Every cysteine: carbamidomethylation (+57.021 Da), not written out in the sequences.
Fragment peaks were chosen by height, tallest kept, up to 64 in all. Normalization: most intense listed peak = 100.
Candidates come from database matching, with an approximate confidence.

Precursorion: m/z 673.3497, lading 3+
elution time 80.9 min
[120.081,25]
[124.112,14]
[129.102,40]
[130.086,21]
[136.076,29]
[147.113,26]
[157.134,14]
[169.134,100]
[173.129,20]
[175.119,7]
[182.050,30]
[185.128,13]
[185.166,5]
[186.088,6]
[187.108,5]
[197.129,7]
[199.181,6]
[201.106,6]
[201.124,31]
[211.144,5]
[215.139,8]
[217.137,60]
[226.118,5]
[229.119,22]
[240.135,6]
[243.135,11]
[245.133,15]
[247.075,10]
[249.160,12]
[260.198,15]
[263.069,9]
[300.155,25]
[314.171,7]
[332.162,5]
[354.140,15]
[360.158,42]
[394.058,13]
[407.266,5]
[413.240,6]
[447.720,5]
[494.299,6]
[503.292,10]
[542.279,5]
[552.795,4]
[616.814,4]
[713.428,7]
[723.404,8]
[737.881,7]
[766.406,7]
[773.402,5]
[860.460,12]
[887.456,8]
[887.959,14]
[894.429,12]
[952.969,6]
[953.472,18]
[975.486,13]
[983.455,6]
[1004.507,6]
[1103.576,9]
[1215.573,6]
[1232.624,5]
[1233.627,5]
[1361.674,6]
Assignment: LMDLALEEKDHGTASFLK (prob. 0.99)
Mods: none
Elemental formula: C89H144N22O29S
Calculated mass: 2017.0190 Da
Mass error: +4.1 ppm
Bonds covered: 15 of 17
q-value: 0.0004
Neutral mass: 2017.027 Da
Fragment annotation:
[120.081,25] (Imm-F)
[124.112,14] (unassigned)
[129.102,40] (y_1-H2O+)
[130.086,21] (y_1-NH3+)
[136.076,29] (unassigned)
[147.113,26] (y_1+)
[157.134,14] (unassigned)
[169.134,100] (unassigned)
[173.129,20] (unassigned)
[175.119,7] (unassigned)
[182.050,30] (unassigned)
[185.128,13] (unassigned)
[185.166,5] (unassigned)
[186.088,6] (unassigned)
[187.108,5] (unassigned)
[197.129,7] (unassigned)
[199.181,6] (unassigned)
[201.106,6] (unassigned)
[201.124,31] (unassigned)
[211.144,5] (unassigned)
[215.139,8] (unassigned)
[217.137,60] (a_2+)
[226.118,5] (unassigned)
[229.119,22] (unassigned)
[240.135,6] (unassigned)
[243.135,11] (unassigned)
[245.133,15] (b_2+)
[247.075,10] (unassigned)
[249.160,12] (unassigned)
[260.198,15] (y_2+)
[263.069,9] (unassigned)
[300.155,25] (int DLA)
[314.171,7] (int ALE)
[332.162,5] (a_3+)
[354.140,15] (unassigned)
[360.158,42] (b_3+)
[394.058,13] (unassigned)
[407.266,5] (y_3+)
[413.240,6] (int DLAL)
[447.720,5] (unassigned)
[494.299,6] (y_4+)
[503.292,10] (unassigned)
[542.279,5] (unassigned)
[552.795,4] (unassigned)
[616.814,4] (y_11++)
[713.428,7] (unassigned)
[723.404,8] (y_7+)
[737.881,7] (y_13++)
[766.406,7] (unassigned)
[773.402,5] (y_14++)
[860.460,12] (y_8+)
[887.456,8] (y_16++)
[887.959,14] (y_16++ M+1)
[894.429,12] (unassigned)
[952.969,6] (y_17++)
[953.472,18] (unassigned)
[975.486,13] (y_9+)
[983.455,6] (unassigned)
[1004.507,6] (unassigned)
[1103.576,9] (y_10+)
[1215.573,6] (unassigned)
[1232.624,5] (y_11+)
[1233.627,5] (y_11+ M+1)
[1361.674,6] (y_12+)

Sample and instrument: The digest was prepared with trypsin. Data were collected with HCD fragmentation on Q Exactive.